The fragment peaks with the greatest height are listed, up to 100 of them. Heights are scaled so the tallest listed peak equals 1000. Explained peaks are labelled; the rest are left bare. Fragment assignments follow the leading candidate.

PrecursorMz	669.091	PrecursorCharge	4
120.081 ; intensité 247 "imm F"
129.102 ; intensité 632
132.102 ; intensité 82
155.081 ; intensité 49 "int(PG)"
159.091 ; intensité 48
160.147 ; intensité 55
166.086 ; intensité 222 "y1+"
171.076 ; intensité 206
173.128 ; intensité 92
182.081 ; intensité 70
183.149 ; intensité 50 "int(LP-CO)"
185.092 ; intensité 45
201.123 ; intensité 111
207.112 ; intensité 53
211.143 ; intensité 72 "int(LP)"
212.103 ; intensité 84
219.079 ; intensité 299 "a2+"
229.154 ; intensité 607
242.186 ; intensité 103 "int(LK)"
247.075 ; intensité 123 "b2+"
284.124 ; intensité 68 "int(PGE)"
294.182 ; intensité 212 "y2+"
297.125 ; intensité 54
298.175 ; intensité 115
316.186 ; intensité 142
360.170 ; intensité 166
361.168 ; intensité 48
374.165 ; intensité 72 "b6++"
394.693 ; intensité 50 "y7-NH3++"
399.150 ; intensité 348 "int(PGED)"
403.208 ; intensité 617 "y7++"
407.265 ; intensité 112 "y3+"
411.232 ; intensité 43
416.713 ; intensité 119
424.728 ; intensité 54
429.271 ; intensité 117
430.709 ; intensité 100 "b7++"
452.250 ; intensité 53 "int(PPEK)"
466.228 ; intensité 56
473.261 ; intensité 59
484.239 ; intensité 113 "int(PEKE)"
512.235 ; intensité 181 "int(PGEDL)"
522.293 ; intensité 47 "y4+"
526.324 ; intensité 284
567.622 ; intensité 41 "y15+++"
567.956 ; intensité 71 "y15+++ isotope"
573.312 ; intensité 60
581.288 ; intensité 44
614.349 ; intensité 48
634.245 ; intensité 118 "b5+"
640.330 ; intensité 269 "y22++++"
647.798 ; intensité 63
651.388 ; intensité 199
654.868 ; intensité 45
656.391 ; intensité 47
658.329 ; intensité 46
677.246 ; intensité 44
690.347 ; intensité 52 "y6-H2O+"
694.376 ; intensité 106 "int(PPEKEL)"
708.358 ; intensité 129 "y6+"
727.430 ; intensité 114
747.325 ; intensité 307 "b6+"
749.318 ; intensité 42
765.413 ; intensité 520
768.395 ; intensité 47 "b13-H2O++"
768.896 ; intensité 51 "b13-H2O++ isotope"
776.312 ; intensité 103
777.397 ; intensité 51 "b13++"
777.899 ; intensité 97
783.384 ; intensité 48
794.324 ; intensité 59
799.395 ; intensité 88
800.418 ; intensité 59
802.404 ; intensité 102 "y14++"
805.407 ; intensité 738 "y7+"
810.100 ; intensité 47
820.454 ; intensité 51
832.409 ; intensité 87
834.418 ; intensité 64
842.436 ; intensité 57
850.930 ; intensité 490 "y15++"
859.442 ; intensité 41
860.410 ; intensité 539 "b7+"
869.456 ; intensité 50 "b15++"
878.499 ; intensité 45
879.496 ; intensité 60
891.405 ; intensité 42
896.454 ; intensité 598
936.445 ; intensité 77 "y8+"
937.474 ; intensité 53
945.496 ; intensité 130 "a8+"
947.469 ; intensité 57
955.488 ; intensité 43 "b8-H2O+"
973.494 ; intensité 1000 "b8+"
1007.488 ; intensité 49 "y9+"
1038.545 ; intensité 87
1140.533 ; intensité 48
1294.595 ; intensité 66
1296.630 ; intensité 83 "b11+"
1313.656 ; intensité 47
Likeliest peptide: DMAC[+57.0215]RIILPPEKELAMPGEDLKF (99%)
Explained intensity: 54%; Cleavages seen: 17 of 22; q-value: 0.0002; Protein: Elongation factor Tu, mitochondrial (TUFM, P49411); Species: Homo sapiens; Precursor neutral mass: 2672.335 Da; Order taken from the database: A3-R5, P10-E11, K12-E13, G18-E19

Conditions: Taxonomy: Homo sapiens. Experimental condition: strain: HEK 293T; extract: chymotrypsin digest. Digested with chymotrypsin. Measured on Q Exactive (HCD).